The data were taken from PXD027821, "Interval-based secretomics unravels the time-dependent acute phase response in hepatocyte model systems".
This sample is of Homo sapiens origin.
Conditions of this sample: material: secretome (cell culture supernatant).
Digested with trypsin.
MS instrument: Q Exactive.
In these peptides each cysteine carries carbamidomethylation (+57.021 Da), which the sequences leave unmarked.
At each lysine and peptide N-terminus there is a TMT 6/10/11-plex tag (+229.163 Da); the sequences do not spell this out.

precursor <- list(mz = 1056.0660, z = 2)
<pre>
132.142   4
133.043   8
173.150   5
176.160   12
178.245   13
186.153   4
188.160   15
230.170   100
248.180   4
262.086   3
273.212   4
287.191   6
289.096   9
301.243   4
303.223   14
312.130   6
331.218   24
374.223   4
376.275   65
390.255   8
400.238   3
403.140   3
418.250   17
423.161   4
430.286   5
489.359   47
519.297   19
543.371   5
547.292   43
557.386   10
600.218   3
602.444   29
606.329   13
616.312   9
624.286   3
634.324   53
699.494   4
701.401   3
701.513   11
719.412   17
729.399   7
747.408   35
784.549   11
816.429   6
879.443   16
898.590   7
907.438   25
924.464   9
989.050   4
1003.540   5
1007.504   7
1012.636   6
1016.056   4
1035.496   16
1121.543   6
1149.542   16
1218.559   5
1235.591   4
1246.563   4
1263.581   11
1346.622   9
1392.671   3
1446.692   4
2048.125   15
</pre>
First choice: TSESLCQNNM[Oxidation]VILK
Confidence: very strong, 99%
PTMs: oxidation on M10; Elemental formula: C83[13C]8H157N21[15N]2O29S2; Bond coverage: 13 of 13; Taxon: Homo sapiens; Measured neutral mass: 2110.117 Da
Fragment matches:
230.170: tag ion
376.275: y1+
634.324: b4+
489.359: y2+
547.292: b3+
747.408: b5+
602.444: y3+
907.438: b6+
331.218: b1+
519.297: a3+
719.412: a5+
418.250: b2+
1035.496: b7+
1149.542: b8+
879.443: a6+
303.223: a1+
606.329: a4+
784.549: y5-CH4SO+
1263.581: b9+
701.513: y4+
289.096: int CQ
1346.622: b10-CH4SO+
616.312: b4-H2O+
390.255: a2+
133.043: C(cam) immonium
1007.504: a7+
898.590: y6-CH4SO+
729.399: b5-H2O+
1012.636: y7-CH4SO+
1121.543: a8+
1246.563: b9-NH3+
1235.591: a9+
400.238: b2-H2O+
403.140: int CQN
262.086: int NM[Oxidation]